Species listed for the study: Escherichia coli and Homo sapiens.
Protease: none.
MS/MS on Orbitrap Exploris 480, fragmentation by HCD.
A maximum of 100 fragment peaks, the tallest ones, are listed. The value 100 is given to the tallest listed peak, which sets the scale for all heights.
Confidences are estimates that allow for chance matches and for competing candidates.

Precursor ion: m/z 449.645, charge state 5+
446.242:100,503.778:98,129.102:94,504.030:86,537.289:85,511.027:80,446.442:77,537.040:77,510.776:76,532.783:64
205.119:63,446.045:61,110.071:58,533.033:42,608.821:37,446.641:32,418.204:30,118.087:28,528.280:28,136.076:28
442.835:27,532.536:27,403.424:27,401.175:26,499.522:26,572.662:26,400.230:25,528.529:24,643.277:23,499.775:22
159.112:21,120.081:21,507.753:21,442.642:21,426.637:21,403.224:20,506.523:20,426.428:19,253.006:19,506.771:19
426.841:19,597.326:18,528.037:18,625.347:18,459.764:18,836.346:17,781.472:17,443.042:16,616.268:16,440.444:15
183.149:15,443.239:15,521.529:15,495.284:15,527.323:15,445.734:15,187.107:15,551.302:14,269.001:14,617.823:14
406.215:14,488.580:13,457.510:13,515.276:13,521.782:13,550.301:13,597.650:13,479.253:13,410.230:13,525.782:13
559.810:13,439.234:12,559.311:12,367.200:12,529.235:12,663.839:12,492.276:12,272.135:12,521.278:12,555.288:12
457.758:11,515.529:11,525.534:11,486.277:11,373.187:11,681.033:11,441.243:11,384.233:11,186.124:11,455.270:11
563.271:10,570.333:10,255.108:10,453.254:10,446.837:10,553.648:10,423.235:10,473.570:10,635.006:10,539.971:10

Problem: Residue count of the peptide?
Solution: Residue count: 20.

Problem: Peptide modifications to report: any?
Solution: No.

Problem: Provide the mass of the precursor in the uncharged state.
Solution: Neutral mass: 2243.189 Da; formula: (m/z − 1.00728) × 5.

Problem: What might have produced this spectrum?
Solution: DREQGGKDKLQAHGIRLHSV
Assignment confidence: very high, 99%
Other contenders: -

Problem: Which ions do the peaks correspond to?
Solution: y1 at 118.087, y2 at 205.119, y4 at 455.270, y7 at 781.472, y8++ at 459.764, y9++ at 495.284, y10++ at 559.311, y15+++ at 553.648, y16+++ at 572.662, y19^5 at 426.637, b2 at 272.135, b3 at 401.175, b4 at 529.235, b6 at 643.277, b9++ at 507.753, b12++ at 663.839, b13+++ at 488.580, b16+++ at 597.326, b17+++ at 635.006, y2-H2O at 187.107, y9-H2O++ at 486.277, y10-H2O++ at 550.301, b2-NH3 at 255.108, b10-H2O++ at 555.288, a3 at 373.187, prec-H2O^5 at 446.045, prec-NH3^5 at 446.242, imm H at 110.071, y19^5 isotope at 426.841, prec-NH3^5 isotope at 446.442, prec-NH3^5 2nd isotope at 446.641, y10++ isotope at 559.810